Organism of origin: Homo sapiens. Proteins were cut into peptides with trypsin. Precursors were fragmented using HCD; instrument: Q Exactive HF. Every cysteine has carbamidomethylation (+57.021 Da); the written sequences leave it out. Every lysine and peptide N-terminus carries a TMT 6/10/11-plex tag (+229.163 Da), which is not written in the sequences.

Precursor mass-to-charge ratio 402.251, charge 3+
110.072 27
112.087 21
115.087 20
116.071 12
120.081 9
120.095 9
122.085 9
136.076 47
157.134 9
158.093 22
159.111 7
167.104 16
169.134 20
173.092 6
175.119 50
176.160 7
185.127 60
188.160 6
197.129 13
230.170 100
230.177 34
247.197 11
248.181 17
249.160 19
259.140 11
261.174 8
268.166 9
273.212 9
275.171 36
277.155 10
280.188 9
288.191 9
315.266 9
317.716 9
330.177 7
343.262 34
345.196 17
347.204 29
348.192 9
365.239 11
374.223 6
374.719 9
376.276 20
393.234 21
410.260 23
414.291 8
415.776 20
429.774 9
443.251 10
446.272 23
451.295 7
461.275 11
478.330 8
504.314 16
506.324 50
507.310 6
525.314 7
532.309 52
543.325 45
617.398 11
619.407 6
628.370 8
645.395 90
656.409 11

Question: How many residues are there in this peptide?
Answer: 8 residues in total.

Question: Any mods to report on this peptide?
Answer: None to report.

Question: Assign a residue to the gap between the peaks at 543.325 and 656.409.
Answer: The peaks are 113.084 apart, matching leucine or isoleucine (L/I) with residue mass 113.084.

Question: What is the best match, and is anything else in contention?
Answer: YRLPVATR
How sure: 99%

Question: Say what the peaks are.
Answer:
112.087 → imm. R-NH3
136.076 → imm. Y
158.093 → y1-NH3
175.119 → y1
230.170 → cleaved tag
259.140 → y2-NH3
268.166 → int. PVA
275.171 → b2 2+
330.177 → y3-NH3
347.204 → y3
365.239 → a1
393.234 → b1
429.774 → b5 2+
446.272 → y4
525.314 → y5-H2O
532.309 → b2-NH3
543.325 → y5
645.395 → b3-NH3
656.409 → y6

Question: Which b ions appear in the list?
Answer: b1, b2 and b5.

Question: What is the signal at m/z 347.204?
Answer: At m/z 347.204: y3, corresponding to the last 3 residues (ATR), charge 1+.